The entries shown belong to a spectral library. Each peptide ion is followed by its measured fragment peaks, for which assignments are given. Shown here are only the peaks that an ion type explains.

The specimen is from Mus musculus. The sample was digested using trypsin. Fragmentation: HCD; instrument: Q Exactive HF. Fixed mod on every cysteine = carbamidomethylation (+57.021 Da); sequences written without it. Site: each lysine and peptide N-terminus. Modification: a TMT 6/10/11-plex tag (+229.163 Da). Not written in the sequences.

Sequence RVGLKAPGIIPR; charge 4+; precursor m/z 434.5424
155.082 366 int(PG)
158.093 197 y1-NH3
175.119 608 y1
230.170 999 intact tag
255.145 678 y2-NH3
268.165 357 int(PGI)
272.172 720 y2
385.255 215 y3
468.313 65 b2-NH3
498.340 224 y4
525.334 462 b3-NH3
555.361 544 y5
619.411 183 b8++
638.420 72 b4-NH3
652.414 735 y6
655.446 297 b4
723.448 104 y7
Estimated confidence: 0.99

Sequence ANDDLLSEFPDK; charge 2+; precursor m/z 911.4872
120.081 60 imm F
230.077 40 int(ND)
230.170 999 intact tag
273.212 134 a1
301.207 161 b1
345.104 64 int(NDD)
376.275 721 y1
415.249 100 b2
491.302 40 y2
530.277 331 b3
588.355 439 y3
645.304 811 b4
730.393 52 a5
735.424 150 y4
758.389 282 b5
871.472 185 b6
940.494 70 b7-H2O
951.498 101 y6
958.507 84 b7
1059.550 55 a8
1064.580 40 y7
1069.534 48 b8-H2O
1087.546 142 b8
1234.611 44 b9
Estimated confidence: 0.99

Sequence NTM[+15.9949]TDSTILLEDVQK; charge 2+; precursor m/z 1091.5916
230.170 999 intact tag
316.218 87 a1
344.213 200 b1
376.276 305 y1
417.266 170 a2
445.262 123 b2
504.335 149 y2
528.299 83 b3-CH4SO
603.403 262 y3
718.430 61 y4
744.372 233 b5-CH4SO
847.472 65 y5
932.450 75 b7-CH4SO
960.561 117 y6
1073.634 47 y7
1158.619 89 b9-CH4SO
1515.778 64 b12-CH4SO
Estimated confidence: 0.99

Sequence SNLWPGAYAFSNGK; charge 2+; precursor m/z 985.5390
120.081 49 imm F
136.076 49 imm Y
226.119 36 int(PGA)
230.170 999 intact tag
317.202 55 b1
376.276 186 y1
403.250 52 a2
431.245 515 b2
433.298 141 y2
516.335 317 a3
544.330 355 b3
547.340 83 y3
634.374 92 y4
702.413 147 a4
730.407 177 b4
781.440 40 y5
1240.653 114 y10
Estimated confidence: 0.90